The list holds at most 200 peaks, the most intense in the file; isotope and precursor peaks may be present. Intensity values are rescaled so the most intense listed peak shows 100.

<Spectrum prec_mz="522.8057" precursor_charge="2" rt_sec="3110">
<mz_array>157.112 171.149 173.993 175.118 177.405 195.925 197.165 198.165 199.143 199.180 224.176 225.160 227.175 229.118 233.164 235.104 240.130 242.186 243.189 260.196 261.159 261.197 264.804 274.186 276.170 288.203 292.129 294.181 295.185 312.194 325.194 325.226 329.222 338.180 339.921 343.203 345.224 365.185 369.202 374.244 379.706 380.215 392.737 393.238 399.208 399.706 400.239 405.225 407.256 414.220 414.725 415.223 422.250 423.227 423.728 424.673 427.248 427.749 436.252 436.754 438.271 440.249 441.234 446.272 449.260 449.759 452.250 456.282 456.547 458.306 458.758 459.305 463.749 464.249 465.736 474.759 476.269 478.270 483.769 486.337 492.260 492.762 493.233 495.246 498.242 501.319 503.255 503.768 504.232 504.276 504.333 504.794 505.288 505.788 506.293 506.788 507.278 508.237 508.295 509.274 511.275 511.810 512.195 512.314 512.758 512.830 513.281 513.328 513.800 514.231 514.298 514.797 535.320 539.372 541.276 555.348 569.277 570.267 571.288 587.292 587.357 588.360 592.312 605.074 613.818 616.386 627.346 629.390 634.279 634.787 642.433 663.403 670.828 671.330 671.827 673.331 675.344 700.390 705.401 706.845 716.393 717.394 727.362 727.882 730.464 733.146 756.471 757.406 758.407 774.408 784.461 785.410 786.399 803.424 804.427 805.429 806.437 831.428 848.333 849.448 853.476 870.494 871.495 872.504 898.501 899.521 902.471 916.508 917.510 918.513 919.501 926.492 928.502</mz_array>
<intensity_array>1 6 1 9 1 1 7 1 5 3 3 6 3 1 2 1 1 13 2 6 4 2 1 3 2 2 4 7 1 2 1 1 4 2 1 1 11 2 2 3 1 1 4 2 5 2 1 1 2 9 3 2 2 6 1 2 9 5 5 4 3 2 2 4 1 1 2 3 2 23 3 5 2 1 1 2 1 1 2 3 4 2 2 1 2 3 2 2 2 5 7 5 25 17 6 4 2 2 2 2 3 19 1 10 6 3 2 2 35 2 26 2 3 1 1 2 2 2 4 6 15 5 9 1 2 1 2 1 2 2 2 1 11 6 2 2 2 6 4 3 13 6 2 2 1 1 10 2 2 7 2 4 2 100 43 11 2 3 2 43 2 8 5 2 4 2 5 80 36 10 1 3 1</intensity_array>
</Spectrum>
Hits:
* KLSEELGIR (confident, 99%)
Chemical formula: C45H81N13O15; Theoretical neutral mass: 1043.5975 Da; Error: -0.6 ppm; Intensity explained: 52%; Neutral mass: 1043.597 Da
Annotated peaks:
| m/z | ion |
|---|---|
| 175.118 | y1 +R |
| 288.203 | y2 +I |
| 345.224 | y3 +G |
| 458.306 | y4 +L |
| 587.357 | y5 +E |
| 294.181 | y5++ |
| 716.393 | y6 +E |
| 803.424 | y7 +S |
| 916.508 | y8 +L |
| 458.758 | y8++ |
| 242.186 | b2 +KL |
| 329.222 | b3 +S |
| 700.390 | b6 +EEL |
| 757.406 | b7 +G |
| 870.494 | b8 +I |
| 785.410 | y7-H2O |
| 786.399 | y7-NH3 |
| 898.501 | y8-H2O |
| 224.176 | b2-H2O |
| 225.160 | b2-NH3 |
| 312.194 | b3-NH3 |
| 440.249 | b4-H2O |
| 441.234 | b4-NH3 |
| 570.267 | b5-NH3 |
| 853.476 | b8-NH3 |
| 513.800 | parent-H2O++ |
| 243.189 | b2 isotope |
| 459.305 | y4 isotope |
| 514.298 | parent-H2O++ isotope |
| 514.797 | parent-H2O++ 2nd isotope |
| 588.360 | y5 isotope |
| 717.394 | y6 isotope |
| 804.427 | y7 isotope |
| 805.429 | y7 2nd isotope |
| 806.437 | y7 3rd isotope |
| 871.495 | b8 isotope |
| 872.504 | b8 2nd isotope |
| 917.510 | y8 isotope |
| 918.513 | y8 2nd isotope |

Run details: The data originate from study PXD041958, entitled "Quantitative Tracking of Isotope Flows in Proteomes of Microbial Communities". Experimental condition: organism: acid mine drainage microbial community; material: biofilm; time: time point 0; setting: laboratory bioreactor, 40 °C, aerobic. Digestion enzyme: trypsin. Mass spectrometer: LTQ Orbitrap Velos. Fragmentation method: CID.